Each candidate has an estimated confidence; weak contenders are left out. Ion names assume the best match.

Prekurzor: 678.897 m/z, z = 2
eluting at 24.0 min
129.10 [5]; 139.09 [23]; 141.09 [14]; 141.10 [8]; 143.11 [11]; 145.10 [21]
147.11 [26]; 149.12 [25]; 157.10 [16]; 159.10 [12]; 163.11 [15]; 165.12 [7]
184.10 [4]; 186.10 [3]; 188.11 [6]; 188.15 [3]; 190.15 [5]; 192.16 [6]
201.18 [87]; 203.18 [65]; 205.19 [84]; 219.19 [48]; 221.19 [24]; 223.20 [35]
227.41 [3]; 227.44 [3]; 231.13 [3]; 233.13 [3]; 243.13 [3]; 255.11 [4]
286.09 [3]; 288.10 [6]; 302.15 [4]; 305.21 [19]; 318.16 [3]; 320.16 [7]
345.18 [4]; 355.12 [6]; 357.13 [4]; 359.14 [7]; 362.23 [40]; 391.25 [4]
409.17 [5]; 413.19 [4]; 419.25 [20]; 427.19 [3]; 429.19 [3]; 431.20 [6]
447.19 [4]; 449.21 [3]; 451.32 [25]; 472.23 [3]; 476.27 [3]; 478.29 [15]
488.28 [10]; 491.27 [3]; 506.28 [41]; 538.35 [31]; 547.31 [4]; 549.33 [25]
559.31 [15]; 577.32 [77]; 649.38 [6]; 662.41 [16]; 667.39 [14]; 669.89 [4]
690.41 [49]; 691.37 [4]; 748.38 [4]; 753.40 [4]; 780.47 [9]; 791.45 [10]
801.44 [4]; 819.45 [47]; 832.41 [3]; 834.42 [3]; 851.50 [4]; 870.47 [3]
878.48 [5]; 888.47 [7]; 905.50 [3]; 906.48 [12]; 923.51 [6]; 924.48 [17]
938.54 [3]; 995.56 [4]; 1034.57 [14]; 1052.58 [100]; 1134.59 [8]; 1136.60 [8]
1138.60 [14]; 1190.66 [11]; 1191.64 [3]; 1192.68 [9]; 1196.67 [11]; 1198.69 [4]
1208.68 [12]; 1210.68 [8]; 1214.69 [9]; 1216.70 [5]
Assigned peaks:
ion	m/z
b_4	577.32
b_5	690.41
b_6	819.45
b_3	506.28
b_1	362.23
y_2	538.35
a_4	549.33
y_1	451.32
b_2	419.25
a_5	662.41
b_4-H2O	559.31
a_3	478.29
y_3	667.39
b_7	906.48
b_3-H2O	488.28
a_6	791.45
y_4	780.47
b_7-H2O	888.47
y_3-H2O	649.38
a_7	878.48
p-H2O 2+	669.89
a_2	391.25
y_5	851.50
y_7	995.56
b_6-H2O	801.44
y_6	938.54
Leading candidate: [iTRAQ8plex]-GGSALESK[iTRAQ8plex]
ID confidence: 99%
Other possibilities: -
Modified residues: an iTRAQ 8-plex tag on the N-terminus and an iTRAQ 8-plex tag on K8 | Molecular formula: C44[13C]14H101N15[15N]2O19 | Theoretical neutral mass: 1355.7870 Da | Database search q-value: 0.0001 | Stretches of unproven order: none

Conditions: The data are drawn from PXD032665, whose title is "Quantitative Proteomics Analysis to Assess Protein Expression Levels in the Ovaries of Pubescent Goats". Taxon: Capra hircus. The sample: strain: Anhui white goat; material: ovary; itraq mix: prepubertal and pubertal ovaries. Digestion: trypsin. Instrument | Q Exactive HF.